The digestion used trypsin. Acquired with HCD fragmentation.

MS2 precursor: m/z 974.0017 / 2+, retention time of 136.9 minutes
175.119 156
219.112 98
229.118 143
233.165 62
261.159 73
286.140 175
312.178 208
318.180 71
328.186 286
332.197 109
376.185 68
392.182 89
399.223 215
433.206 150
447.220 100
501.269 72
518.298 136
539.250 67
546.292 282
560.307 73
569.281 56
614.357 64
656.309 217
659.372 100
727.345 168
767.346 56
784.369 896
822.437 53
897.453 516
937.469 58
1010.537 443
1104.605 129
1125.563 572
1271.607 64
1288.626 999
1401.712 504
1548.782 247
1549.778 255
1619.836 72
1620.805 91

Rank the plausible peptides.
LDVAFLYDLLGASQEHR (99%)

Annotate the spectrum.
1288.626 is y11; 784.369 is y7; 1125.563 is y10; 897.453 is y8; 1401.712 is y12; 1010.537 is y9; 328.186 is b3; 546.292 is b5; 1549.778 is y13 isotope; 1548.782 is y13; 656.309 is y5; 399.223 is b4; 312.178 is y2; 286.140 is internal DVA; 727.345 is y6; 175.119 is y1; 433.206 is internal DVAF; 229.118 is b2; 518.298 is a5; 332.197 is internal AFL; 659.372 is b6; 219.112 is internal AF; 392.182 is internal LYD; 261.159 is internal FL; 318.180 is internal VAF; 539.250 is internal FLYD; 1271.607 is y11-NH3; 233.165 is internal FL-CO; 937.469 is b8; 569.281 is y4; 767.346 is y7-NH3; 822.437 is b7

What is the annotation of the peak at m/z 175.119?
The peak at m/z 175.119 comes from y1, that is, the last residue (R), charge 1+.

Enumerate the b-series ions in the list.
b2, b3, b4, b5, b6, b7 and b8.

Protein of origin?
AAA family ATPase (AZI87_07965, A0A161PFA4, Bdellovibrio bacteriovorus), residues 309 to 325; number of other genes with the same peptide: 3.